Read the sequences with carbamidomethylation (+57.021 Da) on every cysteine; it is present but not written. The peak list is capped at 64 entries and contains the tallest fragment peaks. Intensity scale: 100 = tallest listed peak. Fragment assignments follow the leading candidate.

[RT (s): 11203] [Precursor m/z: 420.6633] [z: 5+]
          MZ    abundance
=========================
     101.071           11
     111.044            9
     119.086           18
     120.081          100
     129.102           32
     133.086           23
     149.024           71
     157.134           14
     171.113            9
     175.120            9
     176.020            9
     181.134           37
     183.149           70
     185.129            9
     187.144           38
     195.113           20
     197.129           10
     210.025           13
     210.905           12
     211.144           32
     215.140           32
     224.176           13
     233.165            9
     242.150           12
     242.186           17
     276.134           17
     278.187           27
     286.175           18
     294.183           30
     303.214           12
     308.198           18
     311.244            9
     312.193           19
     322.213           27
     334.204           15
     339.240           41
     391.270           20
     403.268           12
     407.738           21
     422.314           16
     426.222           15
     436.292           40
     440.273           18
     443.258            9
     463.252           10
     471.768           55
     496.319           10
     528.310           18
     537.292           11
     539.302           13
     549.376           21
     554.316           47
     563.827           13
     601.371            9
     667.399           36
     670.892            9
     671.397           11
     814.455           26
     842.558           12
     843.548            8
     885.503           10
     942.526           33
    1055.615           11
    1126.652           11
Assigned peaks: 120.081 is imm(F) | 129.102 is y1-H2O | 157.134 is internal LA-CO | 171.113 is internal LG | 183.149 is internal LP-CO | 185.129 is internal LA | 187.144 is internal LT-CO | 195.113 is internal PP | 197.129 is internal LT-H2O | 211.144 is internal LP | 215.140 is internal LT | 224.176 is b2-H2O | 242.150 is internal ALG | 242.186 is b2 | 276.134 is internal GAF | 286.175 is internal TLA | 294.183 is internal PLT-H2O | 303.214 is y2 | 308.198 is internal LPP | 311.244 is a3 | 312.193 is internal PLT | 322.213 is b3-NH3 | 334.204 is y5 2+ | 339.240 is b3 | 407.738 is y6 2+ | 436.292 is b4 | 440.273 is y3 | 443.258 is y7 2+ | 463.252 is y8-NH3 2+ | 471.768 is y8 2+ | 528.310 is y9 2+ | 537.292 is y4-NH3 | 549.376 is b5 | 554.316 is y4 | 563.827 is y10 2+ | 667.399 is y5 | 670.892 is y12 2+ | 671.397 is y12 2+ 13C | 842.558 is b8-H2O | 885.503 is y7 | 942.526 is y8 | 1055.615 is y9 | 1126.652 is y10
ID: KLPPLPLTLALGAFLNHRK
Confidence in the match: firm, 99%
Mods: none | Formula: C100H167N27O22 | Calculated monoisotopic mass: 2098.2779 Da | Error: +1.1 ppm | Matched intensity: 73% | Protein's organism: Homo sapiens | Observed mass: 2098.280 Da | Order taken from the database: K1-L2, P6-L7, T8-L9, R18-K19

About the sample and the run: Organism: Homo sapiens. Conditions of this sample: material: peripheral blood mononuclear cells; treatment: inflammatory stimulation; extract: nuclear proteins; method: Q Exactive LC-MS/MS. The proteins were cleaved with trypsin. MS2 fragmentation method: HCD.